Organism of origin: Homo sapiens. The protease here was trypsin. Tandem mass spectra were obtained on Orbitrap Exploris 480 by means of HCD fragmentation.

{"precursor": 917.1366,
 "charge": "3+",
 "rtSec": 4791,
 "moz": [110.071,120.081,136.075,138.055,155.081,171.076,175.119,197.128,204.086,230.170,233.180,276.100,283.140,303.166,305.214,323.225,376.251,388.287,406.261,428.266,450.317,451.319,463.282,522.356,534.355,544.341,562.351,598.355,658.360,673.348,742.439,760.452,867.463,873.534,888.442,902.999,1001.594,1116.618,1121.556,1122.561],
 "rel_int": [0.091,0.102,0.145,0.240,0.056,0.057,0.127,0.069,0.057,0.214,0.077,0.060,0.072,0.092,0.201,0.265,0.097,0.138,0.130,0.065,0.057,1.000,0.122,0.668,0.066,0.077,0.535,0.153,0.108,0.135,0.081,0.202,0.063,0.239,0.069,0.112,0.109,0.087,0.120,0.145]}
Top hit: [+304.2071]-ASVPTIQDQASAM[+15.9949]QLSQC[+47.9847]AK[+304.2071] (prob. 0.90)
Modifications: a TMTpro tag on the N-terminus, oxidation on M13, trioxidation on C18 and a TMTpro tag on K20; Elemental formula: C101[13C]14H195N27[15N]4O41S2; Precursor mass error: -1.4 ppm; Matched intensity: 59%; Protein: Talin-1 (TLN1, Q9Y490); Organism: Homo sapiens
Assignments: 451.319 y1 | 522.356 y2 | 673.348 y3 | 888.442 y5 | 376.251 b1 | 463.282 b2 | 562.351 b3 | 760.452 b5 | 873.534 b6 | 1001.594 b7 | 1116.618 b8 | 544.341 b3-H2O | 742.439 b5-H2O | 534.355 a3 | 197.128 int(VP) | 276.100 int(M[+15.9949]Q) | 305.214 tag ion